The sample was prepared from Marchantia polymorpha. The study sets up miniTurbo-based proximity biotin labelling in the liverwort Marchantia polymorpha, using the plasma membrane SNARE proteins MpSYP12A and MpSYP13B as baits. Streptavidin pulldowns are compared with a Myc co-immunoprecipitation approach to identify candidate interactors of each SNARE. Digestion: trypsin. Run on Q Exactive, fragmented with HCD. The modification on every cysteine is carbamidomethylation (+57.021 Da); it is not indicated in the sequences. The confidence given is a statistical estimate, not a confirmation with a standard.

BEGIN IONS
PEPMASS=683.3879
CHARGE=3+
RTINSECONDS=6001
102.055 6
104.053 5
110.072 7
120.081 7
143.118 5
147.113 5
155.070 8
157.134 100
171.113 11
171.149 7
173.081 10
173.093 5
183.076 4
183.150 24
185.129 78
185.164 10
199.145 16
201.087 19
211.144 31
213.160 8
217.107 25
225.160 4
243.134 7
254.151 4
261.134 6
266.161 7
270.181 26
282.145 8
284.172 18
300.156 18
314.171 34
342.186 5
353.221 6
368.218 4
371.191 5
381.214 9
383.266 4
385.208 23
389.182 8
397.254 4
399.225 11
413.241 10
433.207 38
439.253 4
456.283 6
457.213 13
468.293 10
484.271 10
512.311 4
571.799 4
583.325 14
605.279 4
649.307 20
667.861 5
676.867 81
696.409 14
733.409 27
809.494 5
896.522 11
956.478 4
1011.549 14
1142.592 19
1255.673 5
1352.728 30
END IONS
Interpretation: ALEAVVLPLMDSLIDAIHK
Reliability: very high, 99%
PTMs: none
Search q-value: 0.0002
Source protein: Adenylosuccinate lyase (AXG93_2752s1670, A0A176VV32)
Observed mass: 2047.142 Da
What each peak is: y1 +K 147.11, y2 +H 284.17, y3 +I 397.25, y4 +A 468.29, y5 +D 583.33, y6 +I 696.41, y7 +L 809.49, y8 +S 896.52, y9 +D 1011.55, y10 +M 1142.59, y10^2 571.80, y11 +L 1255.67, y12^2 +P 676.87, y13^2 +L 733.41, b2 +AL 185.13, b3 +E 314.17, b4 +A 385.21, y2-H2O 266.16, y12-H2O^2 667.86, a2 157.13, int. AV-CO 143.12, int. AV 171.11, int. VV-CO 171.15, int. EA-CO 173.09, int. EA-H2O 183.08, int. LP-CO 183.15, int. VL-CO 185.16, int. VV 199.15, int. EA 201.09, int. LP 211.14, int. VL 213.16, int. LE 243.13, int. AVV 270.18, int. EAV-H2O 282.15, int. EAV 300.16, int. PLM 342.19, int. AVVL 383.27, int. EAVV 399.23, int. LEAV 413.24, int. PLMD 457.21, imm. E 102.06, imm. M 104.05, imm. H 110.07